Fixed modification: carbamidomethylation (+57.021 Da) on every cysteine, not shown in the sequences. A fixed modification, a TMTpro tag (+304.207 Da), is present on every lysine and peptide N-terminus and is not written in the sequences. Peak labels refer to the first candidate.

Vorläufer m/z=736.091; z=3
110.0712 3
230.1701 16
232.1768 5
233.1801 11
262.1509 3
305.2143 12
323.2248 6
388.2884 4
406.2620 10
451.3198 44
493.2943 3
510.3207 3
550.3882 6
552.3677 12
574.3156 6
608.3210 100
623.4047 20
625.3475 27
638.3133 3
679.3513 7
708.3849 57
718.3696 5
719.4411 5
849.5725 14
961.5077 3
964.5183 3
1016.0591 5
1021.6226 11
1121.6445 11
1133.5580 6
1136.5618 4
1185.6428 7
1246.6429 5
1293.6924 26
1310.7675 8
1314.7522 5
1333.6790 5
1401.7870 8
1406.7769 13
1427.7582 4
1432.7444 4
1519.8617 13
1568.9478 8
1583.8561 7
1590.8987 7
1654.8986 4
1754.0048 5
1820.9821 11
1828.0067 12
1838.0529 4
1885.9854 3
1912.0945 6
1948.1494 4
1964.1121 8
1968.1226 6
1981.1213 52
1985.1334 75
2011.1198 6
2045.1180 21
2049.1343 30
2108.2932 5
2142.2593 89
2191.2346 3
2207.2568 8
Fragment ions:
m/z 451.3198: y1
m/z 552.3677: y2
m/z 623.4047: y3
m/z 849.5725: y5
m/z 1021.6226: y7
m/z 1568.9478: y9
m/z 638.3133: b3
m/z 1185.6428: b5
m/z 679.3513: b7^2
m/z 1583.8561: b9
m/z 1654.8986: b10
m/z 574.3156: b3-CH4SO
m/z 1121.6445: b5-CH4SO
m/z 1293.6924: b7-CH4SO
m/z 1406.7769: b8-CH4SO
m/z 1519.8617: b9-CH4SO
m/z 1590.8987: b10-CH4SO
m/z 305.2143: whole tag
Peptide call: M[Oxidation]ADKDGDLIATK 99%
Modified residues: oxidation on M1; Molecular formula: C77[13C]21H167N17[15N]6O30S; Theoretical neutral mass: 2205.2497 Da; Organism: Rattus norvegicus; Neutral mass: 2205.251 Da

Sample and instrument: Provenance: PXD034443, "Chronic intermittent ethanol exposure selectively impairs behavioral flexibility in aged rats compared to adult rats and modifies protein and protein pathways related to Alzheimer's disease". Sampled organism(s): Rattus norvegicus. Conditions of this sample: material: hippocampus; time: aged (70 weeks old at start); tmt mix: ethanol gavage and water gavage rats; fraction: 4. Cleaved with trypsin. Data acquired on Q Exactive HF.